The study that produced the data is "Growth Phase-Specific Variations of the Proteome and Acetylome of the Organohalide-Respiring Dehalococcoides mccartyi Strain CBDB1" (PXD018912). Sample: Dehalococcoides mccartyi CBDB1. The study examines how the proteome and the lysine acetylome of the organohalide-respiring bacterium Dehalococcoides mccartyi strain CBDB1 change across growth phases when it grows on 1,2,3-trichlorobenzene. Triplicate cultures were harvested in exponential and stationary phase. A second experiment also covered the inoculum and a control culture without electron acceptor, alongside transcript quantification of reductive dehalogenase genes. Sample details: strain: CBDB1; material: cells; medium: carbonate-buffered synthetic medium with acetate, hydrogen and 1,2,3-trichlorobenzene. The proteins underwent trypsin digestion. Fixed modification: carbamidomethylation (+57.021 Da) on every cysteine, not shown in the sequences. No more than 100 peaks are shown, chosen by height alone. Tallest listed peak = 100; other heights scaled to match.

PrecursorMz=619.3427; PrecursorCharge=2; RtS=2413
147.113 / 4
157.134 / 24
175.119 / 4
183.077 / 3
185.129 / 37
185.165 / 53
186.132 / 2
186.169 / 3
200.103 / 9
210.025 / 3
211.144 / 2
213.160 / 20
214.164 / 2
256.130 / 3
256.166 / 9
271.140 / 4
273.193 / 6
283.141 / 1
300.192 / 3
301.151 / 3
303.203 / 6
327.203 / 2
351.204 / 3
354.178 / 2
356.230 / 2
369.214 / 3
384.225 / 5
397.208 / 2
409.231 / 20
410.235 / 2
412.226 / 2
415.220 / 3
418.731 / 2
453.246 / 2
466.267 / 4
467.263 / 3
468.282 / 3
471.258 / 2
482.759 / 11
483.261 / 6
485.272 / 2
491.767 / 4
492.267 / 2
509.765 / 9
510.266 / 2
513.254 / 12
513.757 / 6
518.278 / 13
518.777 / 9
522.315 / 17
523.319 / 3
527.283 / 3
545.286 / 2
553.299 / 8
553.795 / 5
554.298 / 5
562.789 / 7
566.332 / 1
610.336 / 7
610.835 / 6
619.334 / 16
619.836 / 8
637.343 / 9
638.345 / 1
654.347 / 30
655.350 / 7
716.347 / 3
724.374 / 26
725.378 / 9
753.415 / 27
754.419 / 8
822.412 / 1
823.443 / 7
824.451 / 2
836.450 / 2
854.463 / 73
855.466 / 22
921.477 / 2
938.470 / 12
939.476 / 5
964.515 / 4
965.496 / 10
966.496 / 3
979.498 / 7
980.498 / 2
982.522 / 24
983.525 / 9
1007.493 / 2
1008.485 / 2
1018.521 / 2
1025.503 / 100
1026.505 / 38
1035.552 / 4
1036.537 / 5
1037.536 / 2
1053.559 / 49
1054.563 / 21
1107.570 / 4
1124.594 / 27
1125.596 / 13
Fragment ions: 147.11 y1, 157.13 a2, 185.13 b2, 186.13 b2 isotope, 200.10 AQ internal, 256.17 b3, 271.14 AAQ internal, 283.14 AQT-H2O internal, 301.15 AQT internal, 303.20 y3, 356.23 a4, 384.23 b4, 418.73 y8-H2O++, 466.27 y4, 467.26 b5-H2O, 482.76 y9-H2O++, 483.26 y9-H2O++ isotope, 485.27 b5, 491.77 y9++, 492.27 y9++ isotope, 518.28 y10-H2O++, 518.78 y10-H2O++ isotope, 527.28 y10++, 553.30 y5, 554.30 y5 isotope, 566.33 b6-H2O, 610.34 precursor-H2O++, 610.84 precursor-H2O++ isotope, 654.35 y6, 655.35 y6 isotope, 753.42 y7, 754.42 y7 isotope, 836.45 y8-H2O, 854.46 y8, 855.47 y8 isotope, 964.52 y9-H2O, 965.50 y9-NH3, 966.50 y9-NH3 isotope, 982.52 y9, 983.53 y9 isotope, 1035.55 y10-H2O, 1036.54 y10-NH3, 1037.54 y10-NH3 isotope, 1053.56 y10, 1054.56 y10 isotope, 1107.57 y11-NH3, 1124.59 y11, 1125.60 y11 isotope
Top candidate: IAAQTVTSYGVK
Reliability: very high, 99%
Alternatives: nothing close
Theoretical neutral mass: 1236.6714 Da; Precursor error: -0.4 ppm; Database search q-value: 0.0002; Species: Dehalococcoides mccartyi; Order not shown by the fragments: G10-V11